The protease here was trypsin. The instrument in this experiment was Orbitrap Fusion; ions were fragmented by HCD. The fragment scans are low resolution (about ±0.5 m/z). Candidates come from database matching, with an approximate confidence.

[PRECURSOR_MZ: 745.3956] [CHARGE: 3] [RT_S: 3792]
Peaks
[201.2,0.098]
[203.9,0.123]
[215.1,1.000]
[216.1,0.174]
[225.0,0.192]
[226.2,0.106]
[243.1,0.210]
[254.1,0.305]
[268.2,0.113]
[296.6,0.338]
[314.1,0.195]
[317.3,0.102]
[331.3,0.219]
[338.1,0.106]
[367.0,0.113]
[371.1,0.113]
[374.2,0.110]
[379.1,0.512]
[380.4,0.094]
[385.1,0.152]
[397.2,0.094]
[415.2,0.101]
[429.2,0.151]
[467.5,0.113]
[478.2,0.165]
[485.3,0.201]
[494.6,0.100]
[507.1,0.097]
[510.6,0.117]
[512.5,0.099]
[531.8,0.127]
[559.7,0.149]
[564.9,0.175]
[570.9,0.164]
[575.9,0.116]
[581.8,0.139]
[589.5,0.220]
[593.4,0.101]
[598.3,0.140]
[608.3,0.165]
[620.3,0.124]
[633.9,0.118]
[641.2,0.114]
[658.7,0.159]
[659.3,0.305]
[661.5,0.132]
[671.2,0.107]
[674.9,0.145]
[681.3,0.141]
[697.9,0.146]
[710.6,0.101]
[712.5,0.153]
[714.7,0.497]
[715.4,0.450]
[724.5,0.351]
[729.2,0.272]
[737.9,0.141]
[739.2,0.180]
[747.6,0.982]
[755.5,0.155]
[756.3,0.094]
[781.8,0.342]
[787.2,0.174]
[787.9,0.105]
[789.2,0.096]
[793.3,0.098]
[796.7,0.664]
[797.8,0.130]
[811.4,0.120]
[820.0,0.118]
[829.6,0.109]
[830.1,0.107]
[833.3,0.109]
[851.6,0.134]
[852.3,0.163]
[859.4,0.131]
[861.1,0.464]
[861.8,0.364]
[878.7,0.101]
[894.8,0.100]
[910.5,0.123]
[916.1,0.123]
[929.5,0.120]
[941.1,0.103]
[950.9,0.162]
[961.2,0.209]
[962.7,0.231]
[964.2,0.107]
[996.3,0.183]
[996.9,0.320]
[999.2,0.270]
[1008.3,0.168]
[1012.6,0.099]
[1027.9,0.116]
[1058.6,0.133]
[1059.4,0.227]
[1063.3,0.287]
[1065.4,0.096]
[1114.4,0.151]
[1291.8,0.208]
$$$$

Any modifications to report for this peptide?
Yes: oxidation on M12.

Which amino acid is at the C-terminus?
K, that is, lysine.

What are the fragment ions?
| m/z | ion |
|---|---|
| 317.3 | y3+ |
| 379.1 | y7++ |
| 1058.6 | y10+ |
| 598.3 | y11++ |
| 633.9 | y12++ |
| 796.7 | y15++ |
| 861.1 | y16++ |
| 910.5 | y17++ |
| 961.2 | y18++ |
| 996.9 | y19++ |
| 243.1 | b2+ |
| 314.1 | b3+ |
| 415.2 | b4+ |
| 789.2 | b15++ |
| 397.2 | b4-H2O+ |
| 215.1 | a2+ |

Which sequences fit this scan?
EIATVEVPEAHM[Oxidation]GPVVELLGK (prob. 0.99)

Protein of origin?
Putative elongation factor TypA-like SVR3, chloroplastic (SVR3, F4K410), residues 478 to 498 (shared; other genes: 2).

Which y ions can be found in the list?
y3, y7, y10, y11, y12, y15, y16, y17, y18 and y19.